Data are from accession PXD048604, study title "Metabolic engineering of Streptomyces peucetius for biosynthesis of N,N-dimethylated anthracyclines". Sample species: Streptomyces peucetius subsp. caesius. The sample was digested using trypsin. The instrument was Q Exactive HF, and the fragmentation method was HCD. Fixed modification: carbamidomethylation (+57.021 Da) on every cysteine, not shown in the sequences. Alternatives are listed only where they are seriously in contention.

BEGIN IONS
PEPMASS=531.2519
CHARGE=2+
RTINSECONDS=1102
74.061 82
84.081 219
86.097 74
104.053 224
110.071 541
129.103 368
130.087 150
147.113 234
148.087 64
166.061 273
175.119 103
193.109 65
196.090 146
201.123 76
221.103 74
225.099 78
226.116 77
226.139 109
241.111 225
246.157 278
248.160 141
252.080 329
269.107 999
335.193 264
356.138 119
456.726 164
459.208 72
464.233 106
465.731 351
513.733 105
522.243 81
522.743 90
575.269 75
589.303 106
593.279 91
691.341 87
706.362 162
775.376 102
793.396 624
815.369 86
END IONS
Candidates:
1) MHSLEESTK - very strong, 99%
Chemical formula: C43H72N12O17S
Calculated mass: 1060.4859 Da
Precursor mass error: +3.1 ppm
Matched intensity: 75%
Backbone bonds with an ion: 8 of 8
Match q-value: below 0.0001
From protein: Ribose-5-phosphate isomerase B (OGH68_11975, A0ABY6I576)
Residues: 111-119
Species: Streptomyces peucetius
Neutral mass: 1060.489 Da
Stretches of unproven order: none
Ion assignments: immonium T (74.061) | immonium K-17 (84.081) | immonium L/I (86.097) | immonium M (104.053) | immonium H (110.071) | y1-18 (129.103) | y1-17 (130.087) | y1 (147.113) | int(SL) (201.123) | int(HS) (225.099) | a2 (241.111) | y2 (248.160) | b2 (269.107) | y3 (335.193) | b3 (356.138) | y8-18^2 (456.726) | int(SLEE) (459.208) | y4 (464.233) | y8^2 (465.731) | precursor-18^2 (522.243) | precursor-17^2 (522.743) | y5-18 (575.269) | y5 (593.279) | y6 (706.362) | y7-18 (775.376) | y7 (793.396)